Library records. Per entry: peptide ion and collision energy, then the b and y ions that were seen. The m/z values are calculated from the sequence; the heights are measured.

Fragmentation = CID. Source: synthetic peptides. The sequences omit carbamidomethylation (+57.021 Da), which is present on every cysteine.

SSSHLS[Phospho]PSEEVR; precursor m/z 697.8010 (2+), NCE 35
```text
274.187 | 290 [y2]
340.126 | 10 [b6^2]
399.162 | 180 [b4]
403.230 | 130 [y3]
432.168 | 20 [b8^2]
496.690 | 10 [b9^2]
512.246 | 360 [b5]
532.273 | 70 [y4]
567.253 | 320 [y9^2]
610.745 | 240 [b11^2]
619.305 | 120 [y5]
654.285 | 70 [y11^2]
679.245 | 470 [b6]
716.357 | 999 [y6]
883.356 | 290 [y7]
992.372 | 60 [b9]
996.440 | 150 [y8]
1121.415 | 150 [b10]
1133.499 | 10 [y9]
1220.531 | 60 [y10]
```

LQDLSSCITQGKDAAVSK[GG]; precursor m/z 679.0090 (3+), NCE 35
```text
242.150 | 160 [b2]
261.156 | 80 [y1]
295.169 | 10 [y5^2]
348.188 | 300 [y2]
357.177 | 120 [b3]
445.241 | 10 [y8^2]
447.256 | 50 [y3]
470.261 | 40 [b4]
509.270 | 10 [y9^2]
518.293 | 30 [y4]
557.293 | 20 [b5]
559.794 | 50 [y10^2]
589.330 | 30 [y5]
616.336 | 20 [y11^2]
644.325 | 20 [b6]
696.351 | 40 [y12^2]
704.357 | 20 [y6]
723.848 | 30 [b13^2]
739.867 | 120 [y13^2]
759.367 | 10 [b14^2]
783.383 | 509 [y14^2]
794.885 | 50 [b15^2]
804.356 | 40 [b7]
832.452 | 10 [y7]
839.925 | 290 [y15^2]
844.420 | 90 [b16^2]
887.936 | 100 [b17^2]
889.474 | 140 [y8]
897.439 | 999 [y16^2]
917.440 | 20 [b8]
961.468 | 80 [y17^2]
1017.532 | 10 [y9]
1018.487 | 10 [b9]
1118.580 | 20 [y10]
1146.546 | 10 [b10]
1446.689 | 50 [b13]
```

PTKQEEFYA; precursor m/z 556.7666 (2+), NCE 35
```text
199.108 | 60 [b2]
253.118 | 460 [y2]
292.656 | 30 [b5^2]
327.203 | 110 [b3]
357.177 | 50 [b6^2]
400.187 | 100 [y3]
430.711 | 210 [b7^2]
455.261 | 180 [b4]
457.716 | 40 [y7^2]
508.240 | 120 [y8^2]
512.243 | 999 [b8^2]
529.229 | 220 [y4]
584.304 | 240 [b5]
658.272 | 40 [y5]
713.346 | 529 [b6]
786.330 | 50 [y6]
860.415 | 879 [b7]
914.425 | 260 [y7]
1015.473 | 110 [y8]
1023.478 | 40 [b8]
```

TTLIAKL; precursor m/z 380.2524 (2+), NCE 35
```text
132.102 | 55 [y1]
203.103 | 383 [b2]
260.197 | 27 [y2]
279.205 | 68 [y5^2]
314.705 | 96 [b6^2]
316.187 | 55 [b3]
329.729 | 14 [y6^2]
331.234 | 150 [y3]
429.271 | 96 [b4]
444.318 | 315 [y4]
500.308 | 68 [b5]
557.402 | 999 [y5]
628.403 | 150 [b6]
658.450 | 14 [y6]
```

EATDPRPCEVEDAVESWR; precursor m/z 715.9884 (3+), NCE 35
```text
335.661 | 40 [b6^2]
338.674 | 20 [y5^2]
361.198 | 130 [y2]
417.162 | 100 [b4]
431.706 | 10 [y7^2]
448.230 | 340 [y3]
496.228 | 40 [y8^2]
514.214 | 10 [b5]
545.762 | 40 [y9^2]
577.273 | 789 [y4]
578.259 | 250 [b10^2]
642.780 | 100 [b11^2]
670.315 | 20 [b6]
676.341 | 440 [y5]
690.298 | 10 [y11^2]
700.293 | 60 [b12^2]
735.812 | 160 [b13^2]
738.825 | 110 [y12^2]
747.378 | 120 [y6]
767.368 | 40 [b7]
785.346 | 180 [b14^2]
816.875 | 10 [y13^2]
849.867 | 110 [b15^2]
862.405 | 230 [y7]
865.402 | 999 [y14^2]
893.383 | 80 [b16^2]
922.915 | 100 [y15^2]
973.439 | 200 [y16^2]
986.423 | 20 [b17^2]
991.448 | 170 [y8]
1008.958 | 20 [y17^2]
1056.442 | 10 [b9]
1090.516 | 20 [y9]
1155.510 | 10 [b10]
```

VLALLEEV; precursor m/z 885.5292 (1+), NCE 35
```text
284.197 | 20 [b3]
376.171 | 10 [y3]
397.281 | 140 [b4]
489.255 | 50 [y4]
510.365 | 230 [b5]
602.340 | 90 [y5]
639.408 | 519 [b6]
673.377 | 100 [y6]
768.450 | 999 [b7]
786.461 | 20 [y7]
```

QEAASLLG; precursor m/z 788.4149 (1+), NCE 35
```text
258.108 | 10 [b2]
329.146 | 50 [b3]
389.239 | 10 [y4]
400.183 | 80 [b4]
460.277 | 20 [y5]
487.215 | 50 [b5]
531.314 | 50 [y6]
600.299 | 519 [b6]
713.383 | 999 [b7]
```